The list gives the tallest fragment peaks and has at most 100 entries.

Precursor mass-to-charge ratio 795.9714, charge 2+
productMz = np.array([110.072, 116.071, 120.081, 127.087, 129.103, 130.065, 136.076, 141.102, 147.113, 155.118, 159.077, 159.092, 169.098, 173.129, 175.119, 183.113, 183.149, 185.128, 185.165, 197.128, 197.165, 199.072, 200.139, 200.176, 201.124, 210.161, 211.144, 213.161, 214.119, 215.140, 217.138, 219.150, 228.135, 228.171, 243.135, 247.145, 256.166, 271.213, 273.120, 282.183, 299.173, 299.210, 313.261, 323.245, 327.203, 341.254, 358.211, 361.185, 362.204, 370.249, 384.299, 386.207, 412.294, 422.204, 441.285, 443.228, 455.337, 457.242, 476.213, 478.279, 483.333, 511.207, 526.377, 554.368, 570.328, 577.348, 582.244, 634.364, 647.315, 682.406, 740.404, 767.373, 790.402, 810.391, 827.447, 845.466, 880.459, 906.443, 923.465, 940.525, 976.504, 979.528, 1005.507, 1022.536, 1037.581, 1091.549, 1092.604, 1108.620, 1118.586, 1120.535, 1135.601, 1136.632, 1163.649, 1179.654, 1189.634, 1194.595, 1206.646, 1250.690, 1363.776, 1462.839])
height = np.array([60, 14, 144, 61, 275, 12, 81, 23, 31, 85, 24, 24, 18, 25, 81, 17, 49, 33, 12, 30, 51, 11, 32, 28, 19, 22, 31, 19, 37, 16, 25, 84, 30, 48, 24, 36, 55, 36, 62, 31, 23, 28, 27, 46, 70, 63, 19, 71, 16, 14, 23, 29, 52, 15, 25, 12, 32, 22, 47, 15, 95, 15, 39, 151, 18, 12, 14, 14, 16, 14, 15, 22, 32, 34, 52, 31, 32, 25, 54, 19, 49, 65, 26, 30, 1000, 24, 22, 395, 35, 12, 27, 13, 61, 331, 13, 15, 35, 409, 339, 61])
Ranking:
- KVIAAAPLSYVGVFR, probability 99%
Precursor error: -0.7 ppm | Bond coverage: 12 of 14 | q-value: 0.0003 | Residues whose order the peaks leave open: G12-F14
Peak identities: 1037.581 = y9; 1250.690 = y12; 1108.620 = y10; 1363.776 = y13; 1179.654 = y11; 554.368 = b6; 120.081 = F immonium; 483.333 = b5; 219.150 = int(VF-CO); 136.076 = Y immonium; 175.119 = y1; 327.203 = int(IAAA); 341.254 = b3; 1462.839 = y14; 256.166 = int(IAA); 412.294 = b4; 827.447 = y7; 228.171 = b2; 323.245 = b3-H2O; 214.119 = int(AAA); 247.145 = int(VF); 185.128 = int(IA); 455.337 = a5; 211.144 = b2-NH3; 282.183 = int(APL); 200.176 = a2; 313.261 = a3; 173.129 = int(LS-CO); 384.299 = a4; 141.102 = int(AP-CO); 210.161 = b2-H2O; 213.161 = int(VI); 940.525 = y8; 201.124 = int(LS); 169.098 = int(AP); 183.113 = int(LS-H2O); 740.404 = y6; 478.279 = y4; 577.348 = y5; 185.165 = int(VI-CO)

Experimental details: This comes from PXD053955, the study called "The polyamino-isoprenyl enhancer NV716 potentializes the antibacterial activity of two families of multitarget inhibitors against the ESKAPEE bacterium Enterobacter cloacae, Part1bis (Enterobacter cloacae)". Species of origin: Enterobacter cloacae. Sample details: strain: ATCC 23355; material: cell lysate; extract: streptavidin enrichment of click-labelled proteins. Peptides were produced with trypsin as the protease. The mass spectrometer used for acquisition was Q Exactive Plus. Processing: isotope clusters collapsed and converted to charge 1; other peaks left as measured.